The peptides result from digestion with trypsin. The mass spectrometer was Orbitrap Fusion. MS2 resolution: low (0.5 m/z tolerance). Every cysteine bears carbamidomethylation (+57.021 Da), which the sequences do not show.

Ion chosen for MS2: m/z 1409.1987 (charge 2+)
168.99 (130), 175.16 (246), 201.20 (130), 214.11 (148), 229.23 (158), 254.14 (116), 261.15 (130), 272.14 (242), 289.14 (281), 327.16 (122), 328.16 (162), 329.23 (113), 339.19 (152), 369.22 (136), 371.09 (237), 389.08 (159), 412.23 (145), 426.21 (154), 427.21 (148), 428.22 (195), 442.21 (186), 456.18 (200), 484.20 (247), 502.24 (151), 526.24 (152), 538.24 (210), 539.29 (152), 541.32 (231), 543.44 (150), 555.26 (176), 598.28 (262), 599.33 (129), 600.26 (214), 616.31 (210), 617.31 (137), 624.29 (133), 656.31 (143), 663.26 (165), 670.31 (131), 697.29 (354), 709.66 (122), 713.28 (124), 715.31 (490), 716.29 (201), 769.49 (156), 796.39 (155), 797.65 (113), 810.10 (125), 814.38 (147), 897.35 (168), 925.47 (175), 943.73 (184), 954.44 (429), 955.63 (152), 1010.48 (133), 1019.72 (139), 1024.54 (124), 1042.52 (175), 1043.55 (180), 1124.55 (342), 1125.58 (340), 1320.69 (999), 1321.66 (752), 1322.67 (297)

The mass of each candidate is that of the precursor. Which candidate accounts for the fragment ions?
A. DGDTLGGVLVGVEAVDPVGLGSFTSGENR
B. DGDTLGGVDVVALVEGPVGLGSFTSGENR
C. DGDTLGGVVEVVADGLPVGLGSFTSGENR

C fits best.

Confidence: high, 99%
Peak labels: 175.16 = y1, 272.14 = y2-NH3, 289.14 = y2, 371.09 = b4-H2O, 389.08 = b4, 484.20 = b5-H2O, 502.24 = b5, 541.32 = b6-H2O, 598.28 = b7-H2O, 599.33 = b7-H2O M+1, 616.31 = b7, 663.26 = y6, 697.29 = b8-H2O, 715.31 = b8, 716.29 = b8 M+1, 796.39 = b9-H2O, 814.38 = b9, 897.35 = y8, 925.47 = b10-H2O, 954.44 = y9, 955.63 = y9 M+1, 1024.54 = b11-H2O, 1042.52 = b11, 1124.55 = y11, 1320.69 = y13, 1321.66 = y13 M+1